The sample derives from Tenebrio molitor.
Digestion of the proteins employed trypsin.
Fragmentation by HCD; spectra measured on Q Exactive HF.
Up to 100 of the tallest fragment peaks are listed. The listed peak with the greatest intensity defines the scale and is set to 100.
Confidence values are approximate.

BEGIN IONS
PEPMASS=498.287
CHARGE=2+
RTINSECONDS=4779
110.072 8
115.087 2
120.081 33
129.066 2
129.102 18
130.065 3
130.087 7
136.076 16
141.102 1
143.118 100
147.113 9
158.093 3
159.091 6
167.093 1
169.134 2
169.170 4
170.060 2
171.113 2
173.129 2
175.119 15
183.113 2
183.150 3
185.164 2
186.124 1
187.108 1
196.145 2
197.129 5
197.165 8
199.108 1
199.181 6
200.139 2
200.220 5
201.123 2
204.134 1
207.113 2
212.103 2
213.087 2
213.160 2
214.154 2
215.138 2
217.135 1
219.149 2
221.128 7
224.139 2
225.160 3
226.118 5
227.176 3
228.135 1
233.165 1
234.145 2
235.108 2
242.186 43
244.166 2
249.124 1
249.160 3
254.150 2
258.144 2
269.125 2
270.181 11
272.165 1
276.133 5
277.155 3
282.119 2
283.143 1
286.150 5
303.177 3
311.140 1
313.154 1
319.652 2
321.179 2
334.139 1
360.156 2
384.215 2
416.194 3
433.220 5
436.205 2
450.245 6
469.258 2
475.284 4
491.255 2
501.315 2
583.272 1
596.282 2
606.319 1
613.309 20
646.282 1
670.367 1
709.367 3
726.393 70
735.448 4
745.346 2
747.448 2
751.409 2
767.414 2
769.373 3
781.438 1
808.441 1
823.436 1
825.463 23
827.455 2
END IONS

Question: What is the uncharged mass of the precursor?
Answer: Applying (m/z − 1.00728) × 2 yields 994.559 Da.

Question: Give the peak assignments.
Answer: 120.081 = immonium F | 136.076 = immonium Y | 143.118 = a_1 | 158.093 = y_1-NH3 | 171.113 = b_1 | 175.119 = y_1 | 185.164 = VL-CO internal | 213.160 = VL internal | 242.186 = a_2 | 249.160 = LY-CO internal | 270.181 = b_2 | 276.133 = FQ internal | 277.155 = LY internal | 283.143 = YF-CO internal | 286.150 = y_2-NH3 | 303.177 = y_2 | 311.140 = YF internal | 433.220 = y_3-NH3 | 450.245 = y_3 | 596.282 = y_4-NH3 | 613.309 = y_4 | 709.367 = y_5-NH3 | 726.393 = y_5 | 808.441 = y_6-NH3 | 825.463 = y_6

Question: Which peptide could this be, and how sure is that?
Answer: {"[Carbamidomethyl]-IVLYFQR": 0.85}

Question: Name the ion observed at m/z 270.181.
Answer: That peak, m/z 270.181, is b_2: the first 2 residues (IV), charge 1+.